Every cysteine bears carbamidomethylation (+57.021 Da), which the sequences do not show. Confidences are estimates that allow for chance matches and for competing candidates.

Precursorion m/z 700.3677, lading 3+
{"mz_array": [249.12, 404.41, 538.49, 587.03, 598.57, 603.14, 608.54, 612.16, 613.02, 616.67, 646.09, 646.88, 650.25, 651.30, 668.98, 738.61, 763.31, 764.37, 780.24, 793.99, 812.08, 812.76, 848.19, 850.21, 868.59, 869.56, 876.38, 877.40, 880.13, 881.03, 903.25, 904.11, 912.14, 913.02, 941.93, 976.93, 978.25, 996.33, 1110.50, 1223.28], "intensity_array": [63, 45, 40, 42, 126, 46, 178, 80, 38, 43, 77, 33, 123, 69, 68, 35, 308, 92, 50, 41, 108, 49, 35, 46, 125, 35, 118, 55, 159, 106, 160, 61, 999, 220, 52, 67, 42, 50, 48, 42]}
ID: YLSLM[Oxidation]EDKNLLLMDKEK (confident, 99%)
Modified residues: oxidation on M5; Chemical formula: C92H155N21O30S2; Monoisotopic mass: 2098.0690 Da; Precursor error: +5.8 ppm; Bond coverage: 10 of 16; Protein: Ryanodine receptor 2 (Ryr2, E9Q401); Species: Mus musculus
Identified fragments: y5 (650.25), y6 (763.31), y7 (876.38), y12^2 (738.61), y13^2 (812.08), y14^2 (868.59), y15^2 (912.14), b8 (996.33), b9 (1110.50), b10^2 (612.16), b11^2 (668.98), b16^2 (976.93), b7-18 (850.21), a2 (249.12), y15^3 or b15^3 (608.54), y5 iso1 (651.30), y6 iso1 (764.37), y7 iso1 (877.40)

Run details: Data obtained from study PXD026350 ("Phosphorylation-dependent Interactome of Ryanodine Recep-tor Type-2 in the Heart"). Source species: Mus musculus. The study maps proteins that bind the cardiac ryanodine receptor RyR2 in mouse ventricles and asks how phosphorylation at serine 2814 changes these interactions. Wild-type ventricular lysates were pulled down with anti-RyR2 antibody, IgG isotype control or beads only. Parallel anti-RyR2 pull-downs were done from wild-type, S2814A (non-phosphorylatable) and S2814D (phosphomimetic) knock-in mice. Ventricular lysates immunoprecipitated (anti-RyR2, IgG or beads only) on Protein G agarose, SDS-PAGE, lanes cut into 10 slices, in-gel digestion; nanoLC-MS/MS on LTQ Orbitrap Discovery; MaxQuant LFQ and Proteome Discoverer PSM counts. Sample conditions: material: heart ventricle lysate. Protease: trypsin. The mass spectrometer used was LTQ Orbitrap Discovery, with CID as the fragmentation method. The fragment scans are low resolution (about ±0.5 m/z).